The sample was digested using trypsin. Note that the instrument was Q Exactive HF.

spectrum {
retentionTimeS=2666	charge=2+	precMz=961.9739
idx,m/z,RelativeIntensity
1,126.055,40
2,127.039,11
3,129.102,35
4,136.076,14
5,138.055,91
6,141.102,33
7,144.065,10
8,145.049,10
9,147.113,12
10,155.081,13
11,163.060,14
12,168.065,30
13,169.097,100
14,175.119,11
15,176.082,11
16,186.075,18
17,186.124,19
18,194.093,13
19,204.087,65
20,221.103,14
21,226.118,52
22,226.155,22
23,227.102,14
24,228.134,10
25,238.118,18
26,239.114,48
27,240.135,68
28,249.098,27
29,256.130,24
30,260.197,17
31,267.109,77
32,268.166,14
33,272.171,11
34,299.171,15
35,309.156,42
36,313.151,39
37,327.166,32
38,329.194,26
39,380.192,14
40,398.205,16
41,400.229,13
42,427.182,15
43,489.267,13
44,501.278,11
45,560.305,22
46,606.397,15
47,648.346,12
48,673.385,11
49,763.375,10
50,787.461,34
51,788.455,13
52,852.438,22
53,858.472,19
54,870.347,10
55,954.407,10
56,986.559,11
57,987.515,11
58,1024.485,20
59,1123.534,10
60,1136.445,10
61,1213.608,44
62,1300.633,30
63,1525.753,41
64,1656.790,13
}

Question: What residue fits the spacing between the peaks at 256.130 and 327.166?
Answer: gap=71.036; residue=alanine (A); residue mass=71.037

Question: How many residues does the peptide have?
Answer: Number of residues: 19.

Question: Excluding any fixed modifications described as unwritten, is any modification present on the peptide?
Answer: No, none to report.

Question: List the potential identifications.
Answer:
* SAPAAPQSPEEANLANDLK (prob. 99%)

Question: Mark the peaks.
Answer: 129.102 y1-H2O, 147.113 y1, 228.134 a3, 238.118 b3-H2O, 240.135 int APA, 256.130 b3, 260.197 y2, 299.171 a4, 309.156 b4-H2O, 313.151 int PQS, 327.166 b4, 380.192 b5-H2O, 398.205 b5, 427.182 int PEEA, 489.267 y4, 560.305 y5, 673.385 y6, 763.375 y14++, 858.472 y8, 987.515 y9, 1213.608 y11, 1300.633 y12, 1525.753 y14